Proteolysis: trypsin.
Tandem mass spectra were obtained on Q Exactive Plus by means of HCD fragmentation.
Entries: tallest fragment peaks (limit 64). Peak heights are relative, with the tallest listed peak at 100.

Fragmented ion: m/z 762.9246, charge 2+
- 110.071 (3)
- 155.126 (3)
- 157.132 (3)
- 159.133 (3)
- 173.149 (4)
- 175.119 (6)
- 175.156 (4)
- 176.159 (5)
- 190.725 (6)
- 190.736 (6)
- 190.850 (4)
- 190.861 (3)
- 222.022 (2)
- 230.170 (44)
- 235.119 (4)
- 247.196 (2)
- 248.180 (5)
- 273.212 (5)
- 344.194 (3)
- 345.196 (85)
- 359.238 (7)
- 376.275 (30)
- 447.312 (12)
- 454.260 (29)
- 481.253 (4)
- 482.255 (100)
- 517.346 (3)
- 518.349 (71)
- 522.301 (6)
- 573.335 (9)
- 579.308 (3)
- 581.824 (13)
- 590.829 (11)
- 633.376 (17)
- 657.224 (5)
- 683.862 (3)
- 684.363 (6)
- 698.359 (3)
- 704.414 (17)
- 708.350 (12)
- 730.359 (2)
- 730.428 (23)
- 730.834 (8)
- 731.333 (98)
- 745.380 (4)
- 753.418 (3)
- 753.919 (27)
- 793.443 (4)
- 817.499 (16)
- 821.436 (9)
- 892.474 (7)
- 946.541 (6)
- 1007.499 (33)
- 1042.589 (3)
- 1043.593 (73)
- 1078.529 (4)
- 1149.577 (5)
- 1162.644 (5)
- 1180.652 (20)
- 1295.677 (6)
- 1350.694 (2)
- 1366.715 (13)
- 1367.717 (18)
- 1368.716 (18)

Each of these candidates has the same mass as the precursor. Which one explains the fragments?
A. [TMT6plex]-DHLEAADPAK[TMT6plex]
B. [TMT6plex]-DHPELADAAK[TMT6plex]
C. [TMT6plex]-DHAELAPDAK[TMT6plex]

Option B, [TMT6plex]-DHPELADAAK[TMT6plex].

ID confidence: 99%
Peak annotations:
- b_2, 482.26
- b_1, 345.20
- y_8, 1043.59
- y_3, 518.35
- cleaved tag, 230.17
- b_7, 1007.50
- y_1, 376.28
- a_2, 454.26
- parent-H2O++, 753.92
- y_9, 1180.65
- y_5, 704.41
- y_4, 633.38
- y_6, 817.50
- y_9-H2O++, 581.82
- b_4, 708.35
- y_2, 447.31
- y_9++, 590.83
- b_5, 821.44
- b_6, 892.47
- y_7, 946.54
- y_8++, 522.30
- b_9, 1149.58
- y_9-H2O, 1162.64
- internal-HP, 235.12
- b_8, 1078.53
- a_5, 793.44
- immonium H, 110.07
- y_5-NH3++, 344.19
- b_3, 579.31